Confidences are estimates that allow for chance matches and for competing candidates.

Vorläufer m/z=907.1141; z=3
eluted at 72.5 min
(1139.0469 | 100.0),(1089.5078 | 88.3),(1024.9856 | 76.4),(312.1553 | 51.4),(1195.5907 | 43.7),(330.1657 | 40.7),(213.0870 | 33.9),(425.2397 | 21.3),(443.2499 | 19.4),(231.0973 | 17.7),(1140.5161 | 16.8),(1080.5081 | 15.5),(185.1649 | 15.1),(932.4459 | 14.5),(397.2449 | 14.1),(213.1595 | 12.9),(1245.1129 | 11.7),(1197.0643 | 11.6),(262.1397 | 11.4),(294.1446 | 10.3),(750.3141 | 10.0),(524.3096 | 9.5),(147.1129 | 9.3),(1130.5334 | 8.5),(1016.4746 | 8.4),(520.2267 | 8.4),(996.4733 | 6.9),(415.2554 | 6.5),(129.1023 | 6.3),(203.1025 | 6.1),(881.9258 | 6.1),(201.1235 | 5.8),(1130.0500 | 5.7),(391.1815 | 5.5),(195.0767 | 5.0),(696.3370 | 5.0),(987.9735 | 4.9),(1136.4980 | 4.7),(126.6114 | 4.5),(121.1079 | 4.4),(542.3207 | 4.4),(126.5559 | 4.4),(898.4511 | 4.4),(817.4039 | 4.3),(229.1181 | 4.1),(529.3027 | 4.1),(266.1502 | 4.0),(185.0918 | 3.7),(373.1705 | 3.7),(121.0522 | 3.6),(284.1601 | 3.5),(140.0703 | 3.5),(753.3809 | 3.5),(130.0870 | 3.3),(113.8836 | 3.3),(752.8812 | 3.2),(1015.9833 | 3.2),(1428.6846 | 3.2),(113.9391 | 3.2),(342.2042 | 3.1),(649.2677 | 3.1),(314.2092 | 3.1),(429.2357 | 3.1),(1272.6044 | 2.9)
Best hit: ETVIVEGQTEEIRVTEGVTEEEDK (confidence 99%)
Chemical formula: C113H187N29O48
Theoretical neutral mass: 2718.3083 Da
Share of listed intensity explained: 87%
Bonds covered: 18 of 23
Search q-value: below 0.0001
Protein: Neurofilament heavy polypeptide (Nefh, P19246)
Location: 451-474
Observed mass: 2718.320 Da
Residues whose order the peaks leave open: E1-T2, R13-V14, T15-V18
Explained peaks:
(1139.0469 | 100.0) <y20(2+)>,(1089.5078 | 88.3) <y19(2+)>,(1024.9856 | 76.4) <y18(2+)>,(312.1553 | 51.4) <b3-18>,(1195.5907 | 43.7) <y21(2+)>,(330.1657 | 40.7) <b3>,(213.0870 | 33.9) <b2-18>,(425.2397 | 21.3) <b4-18>,(443.2499 | 19.4) <b4>,(231.0973 | 17.7) <b2>,(1140.5161 | 16.8) <?>,(1080.5081 | 15.5) <y19-18(2+)>,(185.1649 | 15.1) <internal-VI-28>,(932.4459 | 14.5) <y16(2+)>,(397.2449 | 14.1) <?>,(213.1595 | 12.9) <internal-VI>,(1245.1129 | 11.7) <y22(2+)>,(1197.0643 | 11.6) <?>,(262.1397 | 11.4) <y2>,(294.1446 | 10.3) <?>,(750.3141 | 10.0) <y6>,(524.3096 | 9.5) <b5-18>,(147.1129 | 9.3) <y1>,(1130.5334 | 8.5) <y20-17(2+)>,(1016.4746 | 8.4) <y18-17(2+)>,(520.2267 | 8.4) <y4>,(996.4733 | 6.9) <y17(2+)>,(415.2554 | 6.5) <a4>,(129.1023 | 6.3) <y1-18>,(203.1025 | 6.1) <a2>,(881.9258 | 6.1) <y15(2+)>,(201.1235 | 5.8) <internal-TV>,(1130.0500 | 5.7) <y20-18(2+)>,(391.1815 | 5.5) <y3>,(195.0767 | 5.0) <?>,(696.3370 | 5.0) <y12(2+)>,(987.9735 | 4.9) <y17-17(2+)>,(1136.4980 | 4.7) <y10>,(126.6114 | 4.5) <?>,(121.1079 | 4.4) <?>,(542.3207 | 4.4) <b5>,(126.5559 | 4.4) <?>,(898.4511 | 4.4) <b16-18(2+)>,(817.4039 | 4.3) <y14(2+)>,(229.1181 | 4.1) <internal-VE>,(529.3027 | 4.1) <?>,(266.1502 | 4.0) <?>,(185.0918 | 3.7) <?>,(373.1705 | 3.7) <y3-18>,(121.0522 | 3.6) <?>,(284.1601 | 3.5) <?>,(140.0703 | 3.5) <?>,(753.3809 | 3.5) <y13(2+) isotope>,(130.0870 | 3.3) <y1-17>,(113.8836 | 3.3) <?>,(752.8812 | 3.2) <y13(2+)>,(1015.9833 | 3.2) <y18-18(2+)>,(1428.6846 | 3.2) <?>,(113.9391 | 3.2) <?>,(342.2042 | 3.1) <internal-IVE>,(649.2677 | 3.1) <y5>,(314.2092 | 3.1) <internal-TVI>,(429.2357 | 3.1) <?>,(1272.6044 | 2.9) <?>

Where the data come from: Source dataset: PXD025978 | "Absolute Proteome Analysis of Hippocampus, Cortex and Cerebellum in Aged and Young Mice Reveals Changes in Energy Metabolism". Taxon: Mus musculus. Sample conditions: strain: C57BL/10J; extract: SDS lysate, MED FASP LysC and trypsin digest. The proteins were cleaved with trypsin. The mass spectrometer used was Q Exactive HF, with HCD as the fragmentation method.